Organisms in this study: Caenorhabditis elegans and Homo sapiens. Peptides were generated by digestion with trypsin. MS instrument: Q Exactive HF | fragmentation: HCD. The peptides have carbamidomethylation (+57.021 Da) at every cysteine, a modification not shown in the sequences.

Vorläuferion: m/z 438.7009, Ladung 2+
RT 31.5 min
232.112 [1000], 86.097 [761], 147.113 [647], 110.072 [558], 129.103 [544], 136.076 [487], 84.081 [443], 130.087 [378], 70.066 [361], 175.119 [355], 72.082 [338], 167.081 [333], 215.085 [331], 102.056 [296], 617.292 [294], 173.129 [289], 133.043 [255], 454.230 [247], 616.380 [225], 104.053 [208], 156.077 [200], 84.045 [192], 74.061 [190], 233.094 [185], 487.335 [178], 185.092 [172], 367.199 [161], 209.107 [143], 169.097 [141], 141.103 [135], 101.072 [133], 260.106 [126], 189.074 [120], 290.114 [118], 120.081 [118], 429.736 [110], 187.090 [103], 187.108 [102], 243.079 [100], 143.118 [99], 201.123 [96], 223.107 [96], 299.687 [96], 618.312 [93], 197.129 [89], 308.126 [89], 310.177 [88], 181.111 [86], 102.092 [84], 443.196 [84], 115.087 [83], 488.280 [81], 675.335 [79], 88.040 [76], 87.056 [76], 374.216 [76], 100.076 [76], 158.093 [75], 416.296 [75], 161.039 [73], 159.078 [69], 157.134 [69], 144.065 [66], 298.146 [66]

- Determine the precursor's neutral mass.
  875.387 Da; that is (m/z − 1.00728) times 2.

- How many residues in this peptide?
  7 residues.

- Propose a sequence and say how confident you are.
  CVYSGYK (secure, 99%)

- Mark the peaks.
  147.113 y1, 310.177 y2, 367.199 y3, 454.230 y4, 617.292 y5, 260.106 b2, 129.103 y1-H2O, 130.087 y1-NH3, 133.043 a1, 232.112 a2, 290.114 YSG-H2O internal, 308.126 YSG internal, 72.082 imm. V, 84.081 imm. K-NH3, 136.076 imm. Y

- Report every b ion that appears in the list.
  b2.

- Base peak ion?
  The signal at m/z 232.112 is annotated a2: the first 2 residues (CV), charge 1+, minus CO.

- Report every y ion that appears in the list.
  y1, y2, y3, y4 and y5.

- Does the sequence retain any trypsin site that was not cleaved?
  No site was missed.